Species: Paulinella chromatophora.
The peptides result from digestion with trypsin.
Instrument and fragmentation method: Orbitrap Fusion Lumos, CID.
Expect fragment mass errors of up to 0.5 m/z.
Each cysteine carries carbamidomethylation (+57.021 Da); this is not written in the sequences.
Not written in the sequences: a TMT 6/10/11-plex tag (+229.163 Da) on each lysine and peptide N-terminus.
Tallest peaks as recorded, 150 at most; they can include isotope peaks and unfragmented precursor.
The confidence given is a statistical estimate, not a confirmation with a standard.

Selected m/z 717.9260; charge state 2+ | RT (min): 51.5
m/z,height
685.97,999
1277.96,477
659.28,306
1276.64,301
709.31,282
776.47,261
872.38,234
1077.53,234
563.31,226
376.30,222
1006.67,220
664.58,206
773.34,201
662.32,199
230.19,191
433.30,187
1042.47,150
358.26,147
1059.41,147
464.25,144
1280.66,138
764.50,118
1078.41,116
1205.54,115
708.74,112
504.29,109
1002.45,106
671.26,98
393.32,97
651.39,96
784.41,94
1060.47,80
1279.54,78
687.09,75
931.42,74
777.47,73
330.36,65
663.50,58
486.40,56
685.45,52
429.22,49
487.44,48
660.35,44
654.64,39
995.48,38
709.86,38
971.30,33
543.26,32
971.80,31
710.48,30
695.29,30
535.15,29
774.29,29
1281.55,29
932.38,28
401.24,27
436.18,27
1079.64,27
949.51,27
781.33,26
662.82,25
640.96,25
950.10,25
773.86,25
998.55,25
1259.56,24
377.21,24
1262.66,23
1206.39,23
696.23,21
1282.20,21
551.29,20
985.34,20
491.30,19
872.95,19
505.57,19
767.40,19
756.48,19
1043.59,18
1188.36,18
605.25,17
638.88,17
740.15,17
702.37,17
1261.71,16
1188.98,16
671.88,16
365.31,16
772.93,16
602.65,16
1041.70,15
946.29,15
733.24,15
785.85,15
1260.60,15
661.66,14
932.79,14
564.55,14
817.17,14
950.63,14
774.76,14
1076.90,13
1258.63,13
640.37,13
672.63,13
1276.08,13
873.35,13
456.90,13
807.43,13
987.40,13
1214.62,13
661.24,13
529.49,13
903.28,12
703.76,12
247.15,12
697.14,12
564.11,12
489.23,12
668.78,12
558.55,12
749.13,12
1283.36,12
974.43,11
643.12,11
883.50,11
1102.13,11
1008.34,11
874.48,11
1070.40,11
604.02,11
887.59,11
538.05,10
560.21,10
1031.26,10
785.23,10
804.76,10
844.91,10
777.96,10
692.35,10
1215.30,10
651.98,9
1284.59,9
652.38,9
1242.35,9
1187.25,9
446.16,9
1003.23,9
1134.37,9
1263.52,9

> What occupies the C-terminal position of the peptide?
Lysine (K).

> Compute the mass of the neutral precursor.
Result 1433.837 Da; calc: (m/z − 1.00728) × 2.

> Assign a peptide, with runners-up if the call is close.
QAGGQLFQK (0.99)

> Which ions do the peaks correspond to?
y8 (1077.53), y1 (376.30), y7 (1006.67), b8-17 (1042.47), b1 (358.26), y4 (764.50), y8 13C (1078.41), precursor-18^2 (708.74), y2 (504.29), b5 (671.26), y3 (651.39), b6 (784.41), a1 (330.36), b2 (429.22), b4 (543.26), a2 (401.24), y6 (949.51), y1 13C (377.21), b8-17 13C (1043.59), b6 13C (785.23)

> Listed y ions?
y1, y2, y3, y4, y6, y7 and y8.

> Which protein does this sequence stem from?
Allophycocyanin alpha chain (apcA, B1X3X7), residues 53 to 61; number of other genes with the same peptide: 1.